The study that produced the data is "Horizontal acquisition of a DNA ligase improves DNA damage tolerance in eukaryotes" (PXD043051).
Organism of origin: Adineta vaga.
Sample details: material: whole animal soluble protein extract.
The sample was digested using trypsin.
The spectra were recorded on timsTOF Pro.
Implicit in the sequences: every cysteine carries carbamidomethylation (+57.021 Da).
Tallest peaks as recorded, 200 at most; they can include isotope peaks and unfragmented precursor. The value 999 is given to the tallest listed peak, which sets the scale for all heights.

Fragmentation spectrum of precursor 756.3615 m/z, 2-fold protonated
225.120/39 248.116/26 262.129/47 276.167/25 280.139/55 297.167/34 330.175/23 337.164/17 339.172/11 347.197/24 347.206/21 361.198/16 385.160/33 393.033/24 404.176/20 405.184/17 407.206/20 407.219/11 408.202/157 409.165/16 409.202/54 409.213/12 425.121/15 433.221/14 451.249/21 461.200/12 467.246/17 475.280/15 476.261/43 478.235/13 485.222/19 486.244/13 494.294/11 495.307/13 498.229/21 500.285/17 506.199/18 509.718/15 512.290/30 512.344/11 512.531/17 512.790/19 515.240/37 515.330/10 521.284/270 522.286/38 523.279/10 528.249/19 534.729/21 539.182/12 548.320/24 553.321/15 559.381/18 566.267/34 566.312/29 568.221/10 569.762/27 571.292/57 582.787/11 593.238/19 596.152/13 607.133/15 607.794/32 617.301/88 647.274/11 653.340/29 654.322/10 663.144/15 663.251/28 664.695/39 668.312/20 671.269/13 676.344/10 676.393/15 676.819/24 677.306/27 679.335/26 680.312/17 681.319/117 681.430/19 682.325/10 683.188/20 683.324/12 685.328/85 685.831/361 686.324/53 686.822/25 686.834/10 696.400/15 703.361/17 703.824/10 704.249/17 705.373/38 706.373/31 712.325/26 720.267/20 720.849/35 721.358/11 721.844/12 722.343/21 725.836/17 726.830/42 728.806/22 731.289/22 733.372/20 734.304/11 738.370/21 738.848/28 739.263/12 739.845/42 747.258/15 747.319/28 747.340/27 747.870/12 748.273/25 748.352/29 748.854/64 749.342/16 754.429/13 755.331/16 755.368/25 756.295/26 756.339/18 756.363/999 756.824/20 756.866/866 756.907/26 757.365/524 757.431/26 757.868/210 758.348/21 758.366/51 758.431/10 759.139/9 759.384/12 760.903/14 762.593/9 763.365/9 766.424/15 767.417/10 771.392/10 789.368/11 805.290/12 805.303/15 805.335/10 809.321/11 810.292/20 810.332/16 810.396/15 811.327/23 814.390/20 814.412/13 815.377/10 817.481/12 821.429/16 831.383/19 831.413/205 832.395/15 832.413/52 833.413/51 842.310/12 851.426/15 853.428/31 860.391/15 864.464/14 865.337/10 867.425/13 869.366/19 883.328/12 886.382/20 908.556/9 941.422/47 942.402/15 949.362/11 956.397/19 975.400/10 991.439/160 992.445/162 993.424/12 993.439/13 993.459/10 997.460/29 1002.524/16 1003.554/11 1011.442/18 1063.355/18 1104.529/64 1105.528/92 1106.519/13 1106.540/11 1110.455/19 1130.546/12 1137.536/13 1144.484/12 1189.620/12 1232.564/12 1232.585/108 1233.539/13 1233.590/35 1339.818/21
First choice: AAHQICPYSHATR
Match probability: 99%
Modifications: only the fixed ones
Error: -1.0 ppm
Cleavages seen: 9 of 12
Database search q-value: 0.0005
Residues the ladder does not order: P7-Y8, S9-H10, T12-R13
Annotation: 276.17 y2 | 347.21 y3 | 571.29 y5 | 831.41 y7 | 991.44 y8 | 1104.53 y9 | 1232.59 y10 | 685.33 y11++ | 720.85 y12++ | 280.14 b3 | 408.20 b4 | 521.28 b5 | 681.32 b6 | 941.42 b8 | 330.18 y3-NH3 | 467.25 y4-NH3 | 814.39 y7-NH3 | 407.21 y7-H2O++ | 607.79 y10-H2O++ | 676.82 y11-NH3++ | 712.33 y12-NH3++ | 262.13 b3-H2O | 1011.44 b9-NH3 | 756.36 parent++ | 337.16 internal-AHQ | 409.20 b4 isotope | 522.29 b5 isotope | 682.33 b6 isotope | 756.87 parent++ isotope | 757.37 parent++ 2nd isotope | 757.87 parent++ 3rd isotope | 832.41 y7 isotope | 833.41 y7 2nd isotope | 992.45 y8 isotope | 1233.59 y10 isotope